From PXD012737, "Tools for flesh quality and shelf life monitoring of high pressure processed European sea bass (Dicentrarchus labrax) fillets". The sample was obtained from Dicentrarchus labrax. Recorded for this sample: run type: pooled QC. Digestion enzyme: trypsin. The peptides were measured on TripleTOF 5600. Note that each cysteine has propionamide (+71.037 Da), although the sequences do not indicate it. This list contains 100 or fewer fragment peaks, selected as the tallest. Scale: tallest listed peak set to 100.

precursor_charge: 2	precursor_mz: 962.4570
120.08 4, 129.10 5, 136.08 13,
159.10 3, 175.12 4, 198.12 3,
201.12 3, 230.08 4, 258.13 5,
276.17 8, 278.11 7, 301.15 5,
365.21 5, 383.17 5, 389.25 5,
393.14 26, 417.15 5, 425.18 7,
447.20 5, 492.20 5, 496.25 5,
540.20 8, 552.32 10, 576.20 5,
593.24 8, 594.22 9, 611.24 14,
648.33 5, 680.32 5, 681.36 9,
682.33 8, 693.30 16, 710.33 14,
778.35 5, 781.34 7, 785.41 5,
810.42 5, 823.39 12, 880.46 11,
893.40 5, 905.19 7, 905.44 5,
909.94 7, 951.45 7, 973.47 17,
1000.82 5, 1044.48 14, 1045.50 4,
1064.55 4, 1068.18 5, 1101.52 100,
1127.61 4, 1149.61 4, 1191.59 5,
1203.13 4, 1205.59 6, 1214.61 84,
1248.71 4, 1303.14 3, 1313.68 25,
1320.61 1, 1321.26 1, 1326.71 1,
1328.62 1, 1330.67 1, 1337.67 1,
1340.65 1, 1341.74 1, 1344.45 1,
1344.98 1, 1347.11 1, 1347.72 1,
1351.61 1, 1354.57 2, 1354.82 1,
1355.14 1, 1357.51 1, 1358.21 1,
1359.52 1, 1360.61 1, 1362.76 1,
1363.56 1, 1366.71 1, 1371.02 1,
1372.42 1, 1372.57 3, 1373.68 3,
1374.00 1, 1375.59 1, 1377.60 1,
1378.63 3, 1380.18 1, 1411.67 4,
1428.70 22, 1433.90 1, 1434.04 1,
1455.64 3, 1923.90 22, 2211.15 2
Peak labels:
175.12  y1
230.08  int(ND)
278.11  int(YN)
389.25  y3
393.14  int(YND)
425.18  int(FYN)
552.32  y4
593.24  b5-18
594.22  b5-17
611.24  b5
648.33  y11-18^2+
681.36  y5
693.30  b6-17
823.39  b7
951.45  b9
973.47  y7
1044.48  y8
1101.52  y9
1214.61  y10
1313.68  y11
1354.57  b12-18
1411.67  y12-17
1428.70  y12
Putative IDs:
* AFYNDVLGAYEEYITR	almost certain
Chemical formula: C89H126N20O28
Calculated monoisotopic mass: 1922.9050 Da
Precursor error: -2.9 ppm
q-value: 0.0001
Precursor neutral mass: 1922.899 Da